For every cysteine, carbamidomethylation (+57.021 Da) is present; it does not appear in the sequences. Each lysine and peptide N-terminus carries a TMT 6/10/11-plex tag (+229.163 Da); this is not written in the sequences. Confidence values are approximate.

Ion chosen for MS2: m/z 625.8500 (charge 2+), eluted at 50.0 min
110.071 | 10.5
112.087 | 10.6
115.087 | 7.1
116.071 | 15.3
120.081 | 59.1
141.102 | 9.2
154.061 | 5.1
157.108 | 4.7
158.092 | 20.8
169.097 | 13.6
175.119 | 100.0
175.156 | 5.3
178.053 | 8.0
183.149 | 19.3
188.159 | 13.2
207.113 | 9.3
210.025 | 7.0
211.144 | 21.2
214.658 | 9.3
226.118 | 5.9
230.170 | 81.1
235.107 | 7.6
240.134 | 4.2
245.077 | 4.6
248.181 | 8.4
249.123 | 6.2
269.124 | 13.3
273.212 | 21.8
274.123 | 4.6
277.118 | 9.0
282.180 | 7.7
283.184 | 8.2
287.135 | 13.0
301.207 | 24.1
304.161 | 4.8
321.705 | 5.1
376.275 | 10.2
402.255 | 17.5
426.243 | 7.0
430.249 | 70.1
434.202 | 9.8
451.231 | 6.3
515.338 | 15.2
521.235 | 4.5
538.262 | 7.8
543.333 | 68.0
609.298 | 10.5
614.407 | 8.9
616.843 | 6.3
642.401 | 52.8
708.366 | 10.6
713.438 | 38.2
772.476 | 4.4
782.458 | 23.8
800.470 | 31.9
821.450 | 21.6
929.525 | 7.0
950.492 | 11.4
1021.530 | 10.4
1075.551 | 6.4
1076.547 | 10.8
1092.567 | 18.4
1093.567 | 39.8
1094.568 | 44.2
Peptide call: AEIVASFER
Conf.: 0.99
Competing matches: -
Modified residues: only the fixed ones | Calculated mass: 1249.6869 Da | Precursor mass error: -1.2 ppm | Cleavages seen: 8 of 8 | Precursor neutral mass: 1249.685 Da | Residues the ladder does not order: none
Interpreted peaks:
R-NH3 immonium 112.087
F immonium 120.081
y_1-H2O+ 157.108
y_1-NH3+ 158.092
y_1+ 175.119
int(SF-CO) 207.113
intact tag 230.170
int(SF) 235.107
int(FE-CO) 249.123
a_1+ 273.212
int(FE) 277.118
y_2-NH3+ 287.135
b_1+ 301.207
y_2+ 304.161
a_2+ 402.255
b_2+ 430.249
y_3-NH3+ 434.202
y_3+ 451.231
a_3+ 515.338
y_4-NH3+ 521.235
y_4+ 538.262
b_3+ 543.333
y_5+ 609.298
a_4+ 614.407
precursor-H2O++ 616.843
b_4+ 642.401
y_6+ 708.366
b_5+ 713.438
a_6+ 772.476
b_6-H2O+ 782.458
b_6+ 800.470
y_7+ 821.450
b_7-H2O+ 929.525
y_8+ 950.492

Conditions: The peptides result from digestion with trypsin.